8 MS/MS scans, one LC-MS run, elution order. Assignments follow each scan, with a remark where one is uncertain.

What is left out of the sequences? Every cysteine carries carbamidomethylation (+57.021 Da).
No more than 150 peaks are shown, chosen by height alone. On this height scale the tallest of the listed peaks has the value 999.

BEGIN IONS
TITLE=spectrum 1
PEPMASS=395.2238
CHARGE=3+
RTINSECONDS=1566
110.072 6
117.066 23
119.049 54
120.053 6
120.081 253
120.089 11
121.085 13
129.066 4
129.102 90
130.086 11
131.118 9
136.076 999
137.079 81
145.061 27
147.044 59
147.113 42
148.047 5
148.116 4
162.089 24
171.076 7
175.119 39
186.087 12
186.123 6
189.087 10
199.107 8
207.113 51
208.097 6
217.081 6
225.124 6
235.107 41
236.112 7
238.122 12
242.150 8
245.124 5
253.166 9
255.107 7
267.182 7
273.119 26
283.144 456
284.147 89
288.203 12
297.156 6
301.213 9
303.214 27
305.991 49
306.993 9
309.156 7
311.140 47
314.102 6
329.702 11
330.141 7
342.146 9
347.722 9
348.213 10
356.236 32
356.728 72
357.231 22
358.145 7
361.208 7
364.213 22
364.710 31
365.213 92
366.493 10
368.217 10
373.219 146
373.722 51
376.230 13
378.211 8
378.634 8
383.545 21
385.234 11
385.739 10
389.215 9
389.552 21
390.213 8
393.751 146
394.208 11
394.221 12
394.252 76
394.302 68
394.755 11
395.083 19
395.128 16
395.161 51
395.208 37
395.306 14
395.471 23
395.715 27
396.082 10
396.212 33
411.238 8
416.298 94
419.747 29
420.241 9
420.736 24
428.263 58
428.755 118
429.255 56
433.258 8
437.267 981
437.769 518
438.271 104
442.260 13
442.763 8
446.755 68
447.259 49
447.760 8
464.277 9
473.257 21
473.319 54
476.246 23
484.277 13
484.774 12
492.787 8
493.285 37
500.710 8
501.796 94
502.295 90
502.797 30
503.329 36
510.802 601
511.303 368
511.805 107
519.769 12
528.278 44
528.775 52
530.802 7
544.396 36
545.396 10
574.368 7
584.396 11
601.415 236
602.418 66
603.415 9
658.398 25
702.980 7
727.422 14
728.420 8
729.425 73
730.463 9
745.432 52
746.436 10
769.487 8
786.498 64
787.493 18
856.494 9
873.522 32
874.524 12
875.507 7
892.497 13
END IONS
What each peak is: 117.066 int SG-CO, 120.081 F immonium, 121.085 F immonium M+1, 129.102 y(1)-H2O, 130.086 y(1)-NH3, 136.076 Y immonium, 137.079 Y immonium M+1, 145.061 int SG, 147.113 y(1), 148.116 y(1) M+1, 186.087 int GQ, 186.123 int GK, 207.113 int FS-CO, 235.107 int FS, 236.112 int FS M+1, 255.107 int SGQ-H2O, 273.119 int SGQ, 283.144 a(2), 284.147 a(2) M+1, 301.213 y(5)++, 303.214 y(2), 311.140 b(2), 330.141 int SGQG, 356.728 y(6)-NH3++, 357.231 y(6)-NH3++ M+1, 385.234 y(7)-NH3++, 385.739 y(7)-NH3++ M+1, 389.552 prec-NH3+++, 416.298 y(3), 428.263 y(8)-H2O++, 428.755 y(8)-NH3++, 429.255 y(8)-NH3++ M+1, 437.267 y(8)++, 437.769 y(8)++ M+1, 438.271 y(8)++ M+2, 501.796 y(9)-H2O++, 502.295 y(9)-H2O++ M+1, 502.797 y(9)-H2O++ M+2, 510.802 y(9)++, 511.303 y(9)++ M+1, 511.805 y(9)++ M+2, 544.396 y(4), 545.396 y(4) M+1, 601.415 y(5), 602.418 y(5) M+1, 786.498 y(7), 856.494 y(8)-NH3, 873.522 y(8), 874.524 y(8) M+1
Call: YFSGQGKLRK
Confidence: 99%
Also possible: none
Molecular formula: C54H86N16O14 | Intensity explained: 73% | Organism: Homo sapiens | Stretches of unproven order: G4-Q5

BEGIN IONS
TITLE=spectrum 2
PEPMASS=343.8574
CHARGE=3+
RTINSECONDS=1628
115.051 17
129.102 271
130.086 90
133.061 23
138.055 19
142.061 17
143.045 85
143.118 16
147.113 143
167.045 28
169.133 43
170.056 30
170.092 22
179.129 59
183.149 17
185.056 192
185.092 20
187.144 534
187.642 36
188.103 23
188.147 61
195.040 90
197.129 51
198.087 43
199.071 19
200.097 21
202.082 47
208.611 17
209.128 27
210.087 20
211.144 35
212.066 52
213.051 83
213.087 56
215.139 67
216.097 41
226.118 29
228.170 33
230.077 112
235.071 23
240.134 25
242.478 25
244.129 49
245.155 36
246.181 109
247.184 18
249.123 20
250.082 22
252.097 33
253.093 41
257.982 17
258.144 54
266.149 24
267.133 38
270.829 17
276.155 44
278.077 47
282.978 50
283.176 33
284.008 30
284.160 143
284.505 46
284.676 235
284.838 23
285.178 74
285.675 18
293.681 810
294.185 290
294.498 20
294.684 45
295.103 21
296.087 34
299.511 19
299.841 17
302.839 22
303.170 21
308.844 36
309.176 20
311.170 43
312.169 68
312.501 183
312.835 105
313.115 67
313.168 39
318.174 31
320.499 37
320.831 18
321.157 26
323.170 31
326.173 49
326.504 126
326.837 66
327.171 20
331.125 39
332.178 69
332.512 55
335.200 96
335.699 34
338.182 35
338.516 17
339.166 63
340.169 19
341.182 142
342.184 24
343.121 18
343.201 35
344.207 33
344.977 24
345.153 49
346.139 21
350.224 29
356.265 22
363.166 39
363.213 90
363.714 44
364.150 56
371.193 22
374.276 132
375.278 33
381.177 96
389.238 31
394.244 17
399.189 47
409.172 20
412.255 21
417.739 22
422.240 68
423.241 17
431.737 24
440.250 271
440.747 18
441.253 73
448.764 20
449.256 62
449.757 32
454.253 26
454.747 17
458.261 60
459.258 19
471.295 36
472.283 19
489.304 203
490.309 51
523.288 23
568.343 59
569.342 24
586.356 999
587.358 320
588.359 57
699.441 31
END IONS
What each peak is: 129.102 y(1)-H2O, 130.086 y(1)-NH3, 147.113 y(1), 179.129 y(3)-NH3++, 183.149 int IP-CO, 185.092 int PD-CO, 187.144 int TI-CO, 187.642 y(3)++, 188.103 int NT-CO, 188.147 int TI-CO M+1, 197.129 int TI-H2O, 198.087 int NT-H2O, 202.082 a(2), 211.144 int IP, 212.066 b(2)-H2O, 213.051 b(2)-NH3, 213.087 int PD, 215.139 int TI, 216.097 int NT, 228.170 y(2)-H2O, 230.077 b(2), 244.129 int DK, 245.155 y(4)++, 246.181 y(2), 247.184 y(2) M+1, 284.676 y(5)-H2O++, 285.178 y(5)-H2O++ M+1, 293.681 y(5)++, 294.185 y(5)++ M+1, 294.684 y(5)++ M+2, 313.115 b(3)-H2O, 326.173 int IPD, 331.125 b(3), 338.182 prec-NH3+++, 338.516 prec-NH3+++ M+1, 341.182 int PDK, 342.184 int PDK M+1, 343.201 int DKV, 350.224 y(6)++, 356.265 y(3)-H2O, 374.276 y(3), 375.278 y(3) M+1, 440.250 int PDKV, 441.253 int PDKV M+1, 448.764 y(8)-H2O++, 449.256 y(8)-NH3++, 449.757 y(8)-NH3++ M+1, 471.295 y(4)-H2O, 489.304 y(4), 490.309 y(4) M+1, 568.343 y(5)-H2O, 569.342 y(5)-H2O M+1, 586.356 y(5), 587.358 y(5) M+1, 588.359 y(5) M+2, 699.441 y(6)
Call: DNTIPDKVK
Confidence: 99%
Also possible: none
Molecular formula: C44H76N12O16 | Intensity explained: 63% | Organism: Homo sapiens | Stretches of unproven order: D1-N2

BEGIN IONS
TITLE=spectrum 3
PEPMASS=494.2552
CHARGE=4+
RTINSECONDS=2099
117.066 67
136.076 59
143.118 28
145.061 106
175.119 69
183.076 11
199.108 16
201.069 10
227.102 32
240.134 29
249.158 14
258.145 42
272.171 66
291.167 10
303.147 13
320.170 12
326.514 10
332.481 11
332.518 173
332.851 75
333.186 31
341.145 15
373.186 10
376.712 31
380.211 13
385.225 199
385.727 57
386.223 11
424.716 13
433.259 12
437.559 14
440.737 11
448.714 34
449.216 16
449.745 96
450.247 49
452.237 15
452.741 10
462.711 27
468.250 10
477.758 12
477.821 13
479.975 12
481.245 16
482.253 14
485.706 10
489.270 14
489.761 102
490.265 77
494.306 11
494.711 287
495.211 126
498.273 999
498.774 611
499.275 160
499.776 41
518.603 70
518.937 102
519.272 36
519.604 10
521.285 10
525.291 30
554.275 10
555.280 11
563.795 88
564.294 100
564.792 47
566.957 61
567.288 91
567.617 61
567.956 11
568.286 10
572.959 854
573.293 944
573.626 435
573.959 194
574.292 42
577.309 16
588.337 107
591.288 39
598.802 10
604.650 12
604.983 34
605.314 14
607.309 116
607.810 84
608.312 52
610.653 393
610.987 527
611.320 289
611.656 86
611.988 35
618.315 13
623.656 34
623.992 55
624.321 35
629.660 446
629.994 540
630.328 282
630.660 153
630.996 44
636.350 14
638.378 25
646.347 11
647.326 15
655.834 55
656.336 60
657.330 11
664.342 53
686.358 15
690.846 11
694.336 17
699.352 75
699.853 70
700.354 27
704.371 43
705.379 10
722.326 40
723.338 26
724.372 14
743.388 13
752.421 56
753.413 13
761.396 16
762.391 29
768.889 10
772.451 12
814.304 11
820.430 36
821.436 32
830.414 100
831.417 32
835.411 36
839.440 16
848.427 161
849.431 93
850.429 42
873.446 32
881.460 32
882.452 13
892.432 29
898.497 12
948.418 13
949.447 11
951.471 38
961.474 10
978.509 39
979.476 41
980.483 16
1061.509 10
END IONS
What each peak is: 117.066 a(2), 136.076 Y immonium, 145.061 b(2), 175.119 y(1), 199.108 int PE-CO, 227.102 int PE, 240.134 b(3)-H2O, 258.145 b(3), 272.171 y(2), 320.170 int YR, 332.518 y(8)+++, 332.851 y(8)+++ M+1, 333.186 y(8)+++ M+2, 341.145 int PEN, 376.712 y(6)-NH3++, 385.225 y(6)++, 385.727 y(6)++ M+1, 424.716 b(8)++, 433.259 int LYR, 437.559 y(11)+++, 440.737 y(7)-H2O++, 449.745 y(7)++, 450.247 y(7)++ M+1, 489.270 y(8)-H2O++, 498.273 y(8)++, 498.774 y(8)++ M+1, 499.275 y(8)++ M+2, 499.776 y(8)++ M+3, 518.603 y(13)+++, 518.937 y(13)+++ M+1, 519.272 y(13)+++ M+2, 519.604 y(13)+++ M+3, 525.291 y(4)-NH3, 555.280 y(9)-NH3++, 563.795 y(9)++, 564.294 y(9)++ M+1, 564.792 y(9)++ M+2, 572.959 y(14)+++, 573.293 y(14)+++ M+1, 573.626 y(14)+++ M+2, 573.959 y(14)+++ M+3, 577.309 b(5), 598.802 y(10)-NH3++, 607.309 y(10)++, 607.810 y(10)++ M+1, 608.312 y(10)++ M+2, 610.653 y(15)+++, 610.987 y(15)+++ M+1, 611.320 y(15)+++ M+2, 611.656 y(15)+++ M+3, 629.660 y(16)+++, 629.994 y(16)+++ M+1, 630.328 y(16)+++ M+2, 630.660 y(16)+++ M+3, 636.350 a(6), 638.378 y(5)-NH3, 655.834 y(11)++, 656.336 y(11)++ M+1, 664.342 b(6), 699.352 y(12)++, 699.853 y(12)++ M+1, 700.354 y(12)++ M+2, 724.372 int PENLNR, 743.388 b(7)-H2O, 752.421 y(6)-NH3, 761.396 b(7), 768.889 y(13)-NH3++, 820.430 a(8), 821.436 a(8) M+1, 830.414 b(8)-H2O, 831.417 b(8)-H2O M+1, 848.427 b(8), 849.431 b(8) M+1, 850.429 b(8) M+2, 881.460 y(7)-NH3, 951.471 a(9), 978.509 y(8)-NH3, 979.476 b(9), 980.483 b(9) M+1
Call: SGLYRSPSMPENLNRPR
Confidence: 99%
Also possible: none
Molecular formula: C83H136N28O26S | Intensity explained: 83% | Organism: Homo sapiens | Stretches of unproven order: N12-R15

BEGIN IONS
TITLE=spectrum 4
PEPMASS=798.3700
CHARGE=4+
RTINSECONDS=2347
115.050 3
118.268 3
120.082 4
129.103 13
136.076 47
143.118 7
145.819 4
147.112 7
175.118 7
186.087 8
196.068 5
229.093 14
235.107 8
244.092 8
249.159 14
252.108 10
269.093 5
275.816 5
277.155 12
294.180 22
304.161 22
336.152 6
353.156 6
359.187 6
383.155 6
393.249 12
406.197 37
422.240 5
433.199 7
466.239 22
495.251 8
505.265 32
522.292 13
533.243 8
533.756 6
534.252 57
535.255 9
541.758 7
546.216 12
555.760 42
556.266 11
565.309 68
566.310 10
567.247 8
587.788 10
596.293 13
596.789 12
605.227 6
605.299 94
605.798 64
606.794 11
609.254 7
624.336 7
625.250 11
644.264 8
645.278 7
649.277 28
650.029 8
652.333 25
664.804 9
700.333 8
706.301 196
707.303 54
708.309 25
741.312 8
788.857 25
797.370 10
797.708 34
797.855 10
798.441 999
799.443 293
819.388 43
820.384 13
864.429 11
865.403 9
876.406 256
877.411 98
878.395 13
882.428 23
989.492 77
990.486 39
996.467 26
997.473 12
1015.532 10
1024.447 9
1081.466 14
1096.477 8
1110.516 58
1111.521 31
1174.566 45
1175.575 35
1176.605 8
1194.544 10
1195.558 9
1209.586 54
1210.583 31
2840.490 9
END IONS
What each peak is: 115.050 int GG, 136.076 Y immonium, 175.118 y(1), 186.087 int GQ, 229.093 int GGN, 235.107 int YA, 244.092 int NE, 252.108 b(2), 304.161 y(2), 353.156 b(3), 433.199 y(3), 466.239 b(4), 495.251 y(9)++, 534.252 y(4), 535.255 y(4) M+1, 555.760 b(11)++, 556.266 b(11)++ M+1, 565.309 b(5), 566.310 b(5) M+1, 587.788 y(11)++, 596.293 b(12)-H2O++, 596.789 b(12)-H2O++ M+1, 605.299 b(12)++, 605.798 b(12)++ M+1, 649.277 y(5), 652.333 b(6), 700.333 y(13)-H2O++, 706.301 y(6), 707.303 y(6) M+1, 708.309 y(6) M+2, 819.388 y(7), 820.384 y(7) M+1, 864.429 b(8)-H2O, 865.403 b(8)-NH3, 876.406 y(8), 877.411 y(8) M+1, 878.395 b(18)-H2O++, 882.428 b(8), 989.492 y(9), 990.486 y(9) M+1, 996.467 b(10), 997.473 b(10) M+1, 1110.516 b(11), 1111.521 b(11) M+1, 1174.566 y(11), 1175.575 y(11) M+1, 1209.586 b(12), 1210.583 b(12) M+1
Call: NHTLVSTEGGNVYATGGN[Deamidated]NEGQLGLGDTEER
Confidence: 50%
Also possible: NHTLVSTEGGNVYATGGNN[Deamidated]EGQLGLGDTEER (35%); NHTLVSTEGGNVYATGGNNEGQLGLGDTEER via the M+1 peak (15%)
Organism: Homo sapiens

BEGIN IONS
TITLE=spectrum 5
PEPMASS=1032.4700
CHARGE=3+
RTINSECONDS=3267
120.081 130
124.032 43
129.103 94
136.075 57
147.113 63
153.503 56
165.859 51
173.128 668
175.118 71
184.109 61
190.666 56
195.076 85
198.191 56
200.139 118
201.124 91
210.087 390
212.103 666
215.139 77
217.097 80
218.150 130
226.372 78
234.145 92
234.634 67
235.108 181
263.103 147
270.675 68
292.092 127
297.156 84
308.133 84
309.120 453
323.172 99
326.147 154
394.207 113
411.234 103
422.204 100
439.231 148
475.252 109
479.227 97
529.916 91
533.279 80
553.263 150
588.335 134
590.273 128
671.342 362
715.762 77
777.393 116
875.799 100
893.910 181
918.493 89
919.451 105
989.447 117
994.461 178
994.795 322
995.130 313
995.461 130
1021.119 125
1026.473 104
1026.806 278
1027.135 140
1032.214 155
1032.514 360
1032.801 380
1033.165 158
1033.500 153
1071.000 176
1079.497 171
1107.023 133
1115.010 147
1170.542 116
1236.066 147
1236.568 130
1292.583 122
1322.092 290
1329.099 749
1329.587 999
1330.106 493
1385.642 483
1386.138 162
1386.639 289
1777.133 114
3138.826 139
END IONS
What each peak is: 120.081 F immonium, 129.103 y(1)-H2O, 147.113 y(1), 184.109 a(2), 195.076 b(2)-NH3, 200.139 y(2)-H2O, 201.124 y(2)-NH3, 212.103 b(2), 217.097 int FS-H2O, 218.150 y(2), 235.108 int FS, 308.133 b(3)-H2O, 309.120 b(3)-NH3, 326.147 b(3), 411.234 a(4), 422.204 b(4)-NH3, 439.231 b(4), 475.252 y(4), 479.227 b(5)-NH3, 533.279 y(9)++, 590.273 y(5), 918.493 y(8), 994.461 y(26)+++, 994.795 y(26)+++ M+1, 995.130 y(26)+++ M+2, 995.461 y(26)+++ M+3, 1026.473 prec-H2O+++, 1026.806 prec-NH3+++, 1027.135 prec-NH3+++ M+1, 1236.066 y(21)++, 1236.568 y(21)++ M+1, 1292.583 b(12)-H2O, 1329.099 y(23)++, 1385.642 y(24)++, 1386.138 y(24)++ M+1, 1386.639 y(24)++ M+2
Call: NPNLGEDQAEEISDELM[Oxidation]EFSLKDQEAK
Confidence: 90%
Also possible: none
Molecular formula: C129H203N33O53S | Intensity explained: 46% | Organism: Homo sapiens | Stretches of unproven order: G5-E6, D7-E18, S20-K22, Q24-E25

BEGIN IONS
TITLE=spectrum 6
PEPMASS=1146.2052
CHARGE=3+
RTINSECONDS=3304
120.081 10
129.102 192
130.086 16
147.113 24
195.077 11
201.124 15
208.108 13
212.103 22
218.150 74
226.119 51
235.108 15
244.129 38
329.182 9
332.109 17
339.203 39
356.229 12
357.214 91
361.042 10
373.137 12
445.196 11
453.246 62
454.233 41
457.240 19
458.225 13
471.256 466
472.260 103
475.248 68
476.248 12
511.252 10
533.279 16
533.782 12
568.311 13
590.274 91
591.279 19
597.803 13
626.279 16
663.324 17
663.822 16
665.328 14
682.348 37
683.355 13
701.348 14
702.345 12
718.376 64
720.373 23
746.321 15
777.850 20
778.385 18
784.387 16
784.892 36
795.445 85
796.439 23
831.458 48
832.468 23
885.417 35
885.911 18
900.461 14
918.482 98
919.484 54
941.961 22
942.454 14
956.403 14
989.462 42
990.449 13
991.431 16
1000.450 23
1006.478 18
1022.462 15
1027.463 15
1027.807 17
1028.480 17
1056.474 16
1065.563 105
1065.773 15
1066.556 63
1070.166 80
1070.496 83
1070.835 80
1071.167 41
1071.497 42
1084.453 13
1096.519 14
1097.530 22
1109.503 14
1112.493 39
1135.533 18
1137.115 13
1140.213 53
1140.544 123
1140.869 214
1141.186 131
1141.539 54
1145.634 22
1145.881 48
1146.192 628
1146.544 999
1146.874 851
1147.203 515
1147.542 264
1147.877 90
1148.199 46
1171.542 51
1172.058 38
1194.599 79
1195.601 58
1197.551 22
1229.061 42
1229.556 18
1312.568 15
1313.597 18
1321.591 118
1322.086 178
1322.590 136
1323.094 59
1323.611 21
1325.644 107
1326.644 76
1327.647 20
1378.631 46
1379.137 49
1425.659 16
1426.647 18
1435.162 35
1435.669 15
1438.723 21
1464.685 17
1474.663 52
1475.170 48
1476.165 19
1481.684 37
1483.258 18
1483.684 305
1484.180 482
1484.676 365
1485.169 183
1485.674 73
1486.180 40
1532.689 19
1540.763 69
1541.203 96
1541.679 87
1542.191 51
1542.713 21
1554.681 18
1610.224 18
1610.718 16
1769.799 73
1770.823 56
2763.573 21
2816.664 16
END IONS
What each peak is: 120.081 F immonium, 129.102 y(1)-H2O, 130.086 y(1)-NH3, 147.113 y(1), 201.124 a(2), 212.103 int NP, 218.150 y(2), 235.108 int FS, 244.129 int DK, 329.182 y(3)-H2O, 332.109 int SDE, 339.203 b(3)-H2O, 357.214 b(3), 373.137 int DQE, 445.196 int EISD, 453.246 b(4)-H2O, 454.233 b(4)-NH3, 457.240 y(4)-H2O, 458.225 y(4)-NH3, 471.256 b(4), 472.260 b(4) M+1, 475.248 y(4), 476.248 y(4) M+1, 511.252 int PNLGE, 533.279 y(9)++, 533.782 y(9)++ M+1, 568.311 b(5), 590.274 y(5), 591.279 y(5) M+1, 597.803 y(10)++, 626.279 int PNLGED, 663.324 y(11)++, 663.822 y(11)++ M+1, 665.328 b(6)-NH3, 682.348 b(6), 683.355 b(6) M+1, 701.348 y(6)-NH3, 718.376 y(6), 777.850 b(14)++, 784.387 y(13)++, 795.445 b(7), 831.458 y(7), 832.468 y(7) M+1, 885.417 y(15)++, 885.911 y(15)++ M+1, 900.461 y(8)-H2O, 918.482 y(8), 919.484 y(8) M+1, 941.961 y(16)++, 942.454 y(16)++ M+1, 991.431 b(18)-NH3++, 1006.478 y(17)++, 1027.463 y(27)+++, 1056.474 b(19)++, 1065.563 y(9), 1070.166 y(28)+++, 1070.496 y(28)+++ M+1, 1070.835 y(28)+++ M+2, 1071.167 y(28)+++ M+3, 1096.519 b(10), 1097.530 y(19)-H2O++, 1140.213 prec-H2O+++, 1140.544 prec-NH3+++, 1140.869 prec-NH3+++ M+1, 1194.599 y(10), 1195.601 y(10) M+1, 1312.568 y(23)-H2O++, 1321.591 y(23)++, 1322.086 y(23)++ M+1, 1322.590 y(23)++ M+2, 1323.094 y(23)++ M+3, 1325.644 y(11), 1326.644 y(11) M+1, 1327.647 y(11) M+2, 1425.659 b(13), 1426.647 y(25)-NH3++, 1435.162 y(25)++, 1435.669 y(25)++ M+1, 1438.723 y(12), 1474.663 y(26)-H2O++, 1475.170 y(26)-H2O++ M+1, 1481.684 b(26)++, 1483.684 y(26)++, 1484.180 y(26)++ M+1, 1484.676 y(26)++ M+2, 1485.169 y(26)++ M+3, 1554.681 b(14), 1610.224 b(28)++, 1610.718 b(28)++ M+1, 1769.799 y(15)
Call: LDKNPNLGEDQ[Deamidated]AEEISDELMEFSLKDQEAK
Confidence: 99%
Also possible: none
Molecular formula: C145H230N36O58S | Intensity explained: 52% | Organism: Homo sapiens | Stretches of unproven order: L1-D2, G8-D10, Q11-E13, S16-D17, Q27-E28

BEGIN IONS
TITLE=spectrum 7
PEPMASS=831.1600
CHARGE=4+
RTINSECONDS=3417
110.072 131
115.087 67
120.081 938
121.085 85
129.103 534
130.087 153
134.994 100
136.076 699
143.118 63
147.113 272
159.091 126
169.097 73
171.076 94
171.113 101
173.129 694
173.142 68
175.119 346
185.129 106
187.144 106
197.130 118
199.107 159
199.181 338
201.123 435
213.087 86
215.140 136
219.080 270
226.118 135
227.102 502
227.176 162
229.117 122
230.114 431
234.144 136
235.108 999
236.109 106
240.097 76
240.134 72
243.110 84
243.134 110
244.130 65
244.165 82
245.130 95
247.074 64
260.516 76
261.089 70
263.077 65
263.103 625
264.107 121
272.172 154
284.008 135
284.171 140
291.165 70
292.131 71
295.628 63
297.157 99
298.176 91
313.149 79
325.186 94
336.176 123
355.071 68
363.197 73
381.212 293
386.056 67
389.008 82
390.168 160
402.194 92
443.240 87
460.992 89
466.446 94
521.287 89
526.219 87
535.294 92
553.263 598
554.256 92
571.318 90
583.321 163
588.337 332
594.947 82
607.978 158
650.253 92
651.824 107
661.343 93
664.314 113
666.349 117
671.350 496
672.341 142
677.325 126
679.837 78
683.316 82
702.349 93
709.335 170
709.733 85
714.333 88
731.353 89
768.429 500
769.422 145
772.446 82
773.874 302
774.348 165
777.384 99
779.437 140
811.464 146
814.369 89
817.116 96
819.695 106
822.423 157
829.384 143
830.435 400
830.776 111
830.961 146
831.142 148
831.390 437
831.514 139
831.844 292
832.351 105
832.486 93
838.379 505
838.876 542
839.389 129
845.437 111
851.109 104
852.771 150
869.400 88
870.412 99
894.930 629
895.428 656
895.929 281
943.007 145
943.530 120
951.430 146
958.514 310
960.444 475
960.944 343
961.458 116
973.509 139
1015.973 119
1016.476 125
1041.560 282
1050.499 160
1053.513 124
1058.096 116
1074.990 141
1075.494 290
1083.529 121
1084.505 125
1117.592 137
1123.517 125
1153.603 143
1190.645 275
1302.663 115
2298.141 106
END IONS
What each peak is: 110.072 H immonium, 120.081 F immonium, 121.085 F immonium M+1, 129.103 y(1)-H2O, 130.087 y(1)-NH3, 143.118 a(1), 147.113 y(1), 171.113 b(1), 234.144 y(2), 244.165 a(2), 363.197 y(3)-H2O, 381.212 y(3), 553.263 y(5), 651.824 y(12)++, 666.349 y(6), 683.316 y(18)+++, 709.335 y(13)++, 773.874 y(14)++, 779.437 y(7), 829.384 b(7)-NH3, 838.379 y(15)++, 838.876 y(15)++ M+1, 894.930 y(16)++, 895.428 y(16)++ M+1, 895.929 y(16)++ M+2, 951.430 y(17)-H2O++, 960.444 y(17)++, 960.944 y(17)++ M+1, 973.509 y(9), 1015.973 y(18)-NH3++, 1016.476 y(18)-NH3++ M+1, 1074.990 y(19)++, 1075.494 y(19)++ M+1, 1302.663 y(12)
Call: [Acetyl]-KTVSLCDITITQMLEEDSNQGHLIGDFSK
Confidence: 85%
Also possible: none
Molecular formula: C141H229N37O51S2 | Intensity explained: 32% | Organism: Homo sapiens | Stretches of unproven order: T2-I10, S18-Q20, G21-H22, G25-D26

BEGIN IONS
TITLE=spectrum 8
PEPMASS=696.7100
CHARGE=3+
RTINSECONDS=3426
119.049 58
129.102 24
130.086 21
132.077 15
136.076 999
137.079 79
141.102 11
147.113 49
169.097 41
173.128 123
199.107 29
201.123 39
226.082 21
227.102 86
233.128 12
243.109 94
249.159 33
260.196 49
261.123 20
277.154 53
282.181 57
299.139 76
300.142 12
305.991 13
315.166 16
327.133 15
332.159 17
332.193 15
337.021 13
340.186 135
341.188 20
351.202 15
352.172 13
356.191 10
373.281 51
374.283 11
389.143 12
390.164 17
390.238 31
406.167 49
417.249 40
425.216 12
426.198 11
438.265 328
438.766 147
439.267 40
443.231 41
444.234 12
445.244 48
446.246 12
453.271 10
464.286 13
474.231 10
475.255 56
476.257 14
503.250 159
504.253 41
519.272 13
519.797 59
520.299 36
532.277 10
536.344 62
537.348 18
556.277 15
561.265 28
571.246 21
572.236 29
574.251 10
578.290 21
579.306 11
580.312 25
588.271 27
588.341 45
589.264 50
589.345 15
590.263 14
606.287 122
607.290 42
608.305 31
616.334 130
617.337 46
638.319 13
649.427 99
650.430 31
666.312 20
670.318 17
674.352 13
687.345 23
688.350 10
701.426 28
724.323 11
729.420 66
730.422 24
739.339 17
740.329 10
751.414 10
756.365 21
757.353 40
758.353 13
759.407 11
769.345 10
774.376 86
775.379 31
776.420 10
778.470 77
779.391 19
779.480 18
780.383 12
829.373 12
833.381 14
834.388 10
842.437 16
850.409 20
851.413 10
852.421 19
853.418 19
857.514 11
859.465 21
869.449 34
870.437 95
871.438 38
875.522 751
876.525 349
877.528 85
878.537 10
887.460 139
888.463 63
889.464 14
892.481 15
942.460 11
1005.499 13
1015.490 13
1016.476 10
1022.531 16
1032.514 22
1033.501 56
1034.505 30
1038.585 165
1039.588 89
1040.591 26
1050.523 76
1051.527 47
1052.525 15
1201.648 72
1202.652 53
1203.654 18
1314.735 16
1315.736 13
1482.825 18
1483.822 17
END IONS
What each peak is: 129.102 y(1)-H2O, 130.086 y(1)-NH3, 136.076 Y immonium, 137.079 Y immonium M+1, 141.102 int PA-CO, 147.113 y(1), 169.097 int PA, 173.128 a(2), 199.107 int PE-CO, 201.123 b(2), 227.102 int PE, 233.128 int YP-CO, 243.109 int NQ, 249.159 int LY-CO, 260.196 y(2), 261.123 int YP, 277.154 int LY, 282.181 int PAL, 299.139 int YY-CO, 300.142 int YY-CO M+1, 315.166 b(3), 327.133 int YY, 332.159 int YPA, 340.186 int PEL, 341.188 int PEL M+1, 356.191 int LNQ, 373.281 y(3), 374.283 y(3) M+1, 390.164 int YPE, 390.238 int LYI, 425.216 b(4)-H2O, 426.198 b(4)-NH3, 438.265 y(7)++, 438.766 y(7)++ M+1, 439.267 y(7)++ M+2, 445.244 int YPAL, 446.246 int YPAL M+1, 503.250 int YPEL, 504.253 int YPEL M+1, 519.797 y(8)++, 520.299 y(8)++ M+1, 536.344 y(4), 537.348 y(4) M+1, 578.290 a(5), 588.271 b(5)-H2O, 589.264 b(5)-NH3, 590.263 b(5)-NH3 M+1, 606.287 b(5), 607.290 b(5) M+1, 608.305 int PALYY, 616.334 int PELYI, 617.337 int PELYI M+1, 649.427 y(5), 650.430 y(5) M+1, 729.420 int PELYIL, 730.422 int PELYIL M+1, 756.365 b(7)-H2O, 757.353 b(7)-NH3, 758.353 b(7)-NH3 M+1, 774.376 b(7), 775.379 b(7) M+1, 778.470 y(6), 779.480 y(6) M+1, 857.514 y(7)-H2O, 859.465 a(8), 869.449 b(8)-H2O, 870.437 b(8)-NH3, 871.438 b(8)-NH3 M+1, 875.522 y(7), 876.525 y(7) M+1, 877.528 y(7) M+2, 878.537 y(7) M+3, 887.460 b(8), 888.463 b(8) M+1, 889.464 b(8) M+2, 1022.531 a(9), 1032.514 b(9)-H2O, 1033.501 b(9)-NH3, 1034.505 b(9)-NH3 M+1, 1038.585 y(8), 1039.588 y(8) M+1, 1040.591 y(8) M+2, 1050.523 b(9), 1051.527 b(9) M+1, 1052.525 b(9) M+2, 1201.648 y(9), 1202.652 y(9) M+1, 1203.654 y(9) M+2, 1314.735 y(10), 1315.736 y(10) M+1, 1482.825 y(12), 1483.822 y(12) M+1
Call: SLNQYPALYYPELYILK
Confidence: 99%
Also possible: none
Molecular formula: C102H150N20O27 | Intensity explained: 86% | Organism: Homo sapiens | Stretches of unproven order: S1-L2, Q4-Y5, P6-A7

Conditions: The sample was obtained from Homo sapiens. The protein sample was treated with trypsin for digestion. The peptide ions were fragmented by HCD.